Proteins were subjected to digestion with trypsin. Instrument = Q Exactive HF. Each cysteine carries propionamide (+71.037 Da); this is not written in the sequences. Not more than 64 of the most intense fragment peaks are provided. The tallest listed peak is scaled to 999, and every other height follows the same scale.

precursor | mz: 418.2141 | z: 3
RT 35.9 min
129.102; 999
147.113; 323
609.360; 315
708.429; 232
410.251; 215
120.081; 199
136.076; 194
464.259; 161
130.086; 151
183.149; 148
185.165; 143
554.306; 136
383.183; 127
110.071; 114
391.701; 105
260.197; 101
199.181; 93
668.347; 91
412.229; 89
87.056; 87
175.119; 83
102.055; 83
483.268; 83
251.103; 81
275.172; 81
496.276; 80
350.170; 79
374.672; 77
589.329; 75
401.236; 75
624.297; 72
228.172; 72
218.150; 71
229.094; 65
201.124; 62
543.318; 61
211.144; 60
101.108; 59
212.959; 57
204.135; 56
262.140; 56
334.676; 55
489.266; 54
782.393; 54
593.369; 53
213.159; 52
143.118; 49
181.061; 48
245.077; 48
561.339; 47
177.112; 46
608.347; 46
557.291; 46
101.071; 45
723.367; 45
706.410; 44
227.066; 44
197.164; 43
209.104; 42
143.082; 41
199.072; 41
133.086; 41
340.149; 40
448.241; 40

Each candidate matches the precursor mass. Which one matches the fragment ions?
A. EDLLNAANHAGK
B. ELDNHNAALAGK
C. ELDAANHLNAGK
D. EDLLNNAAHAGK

(D)
Ion matches (b and y): 10 for A, 4 for B, 4 for C and 12 for D.

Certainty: 99%
Fragment assignments: 87.056 = immonium N, 101.108 = immonium K, 102.055 = a1, 110.071 = immonium H, 129.102 = y1-H2O, 130.086 = y1-NH3, 147.113 = y1, 204.135 = y2, 227.066 = b2-H2O, 245.077 = b2, 275.172 = y3, 334.676 = y7++, 340.149 = b3-H2O, 383.183 = y8-NH3++, 391.701 = y8++, 412.229 = y4, 448.241 = y9++, 483.268 = y5, 496.276 = y10-NH3++, 554.306 = y6, 668.347 = y7, 782.393 = y8